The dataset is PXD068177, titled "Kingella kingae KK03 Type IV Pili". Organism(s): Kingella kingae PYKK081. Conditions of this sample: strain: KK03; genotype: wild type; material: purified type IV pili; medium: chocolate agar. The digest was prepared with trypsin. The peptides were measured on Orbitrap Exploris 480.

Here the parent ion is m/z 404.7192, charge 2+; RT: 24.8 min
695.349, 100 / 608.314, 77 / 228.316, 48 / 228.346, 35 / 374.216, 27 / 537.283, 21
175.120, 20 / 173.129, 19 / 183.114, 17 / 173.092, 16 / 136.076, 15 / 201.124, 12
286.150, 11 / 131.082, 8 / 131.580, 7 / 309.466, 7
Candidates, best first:
1) LSAYAQR [99%]
Modifications: none
Chemical formula: C35H57N11O11
Monoisotopic mass: 807.4239 Da
Mass error: -0.1 ppm
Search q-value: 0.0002
Protein: Uncharacterized protein, YkwD family (NCTC10529_02061, A0AAX2J747)
Position in protein: 119-125
Taxon: Kingella kingae
Order taken from the database: A5-Q6
Annotated peaks:
- y1 +R, 175.120
- y3 +AQ, 374.216
- y4 +Y, 537.283
- y5 +A, 608.314
- y6 +S, 695.349
- b2 +LS, 201.124
- y2-NH3, 286.150
- b2-H2O, 183.114
- a2, 173.129
- Imm-Y, 136.076